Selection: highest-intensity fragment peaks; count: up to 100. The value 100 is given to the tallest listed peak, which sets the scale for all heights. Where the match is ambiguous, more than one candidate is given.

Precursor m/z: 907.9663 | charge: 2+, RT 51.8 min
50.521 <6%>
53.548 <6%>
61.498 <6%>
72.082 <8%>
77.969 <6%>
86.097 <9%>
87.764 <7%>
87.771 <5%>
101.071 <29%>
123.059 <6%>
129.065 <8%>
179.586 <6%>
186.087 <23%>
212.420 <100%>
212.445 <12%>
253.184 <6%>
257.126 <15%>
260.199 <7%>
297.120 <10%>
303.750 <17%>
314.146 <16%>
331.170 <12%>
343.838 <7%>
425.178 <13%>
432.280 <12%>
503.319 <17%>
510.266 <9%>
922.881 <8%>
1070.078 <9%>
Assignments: imm. V (72.082) | imm. L/I (86.097) | a2 (101.071) | b2 (129.065) | b3 (257.126) | y2 (260.199) | b4-NH3 (297.120) | b4 (314.146) | b5-NH3 (425.178) | y4 (432.280) | y5 (503.319)
First choice: AGQGQIDSAADAAGVATALK [high, 90%]
Modified residues: none; Precursor error: +0.6 ppm; Cleavages seen: 6 of 19; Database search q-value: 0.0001; Protein match: Exopolysaccharide export protein/domain GumC/Wzc1 (GumC) (R53137_KAKDMLNK_00104, A0ABN9YNG7); Position in protein: 3584-3603; Organism: Fructobacillus tropaeoli; Observed mass: 1813.918 Da; Order not shown by the fragments: A1-G2, Q5-V15, T17-A18, L19-K20

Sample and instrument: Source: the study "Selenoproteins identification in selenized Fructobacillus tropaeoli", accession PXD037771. Taxonomy: Fructobacillus tropaeoli. Conditions of this sample: strain: CRL 2034; material: cell-free extract; medium: MRSf; time: 24 h growth; extract: size-exclusion chromatography selenium peak fraction, trypsin digest. Protease for the digest: trypsin. The mass spectrometer used was Q Exactive HF, with HCD as the fragmentation method.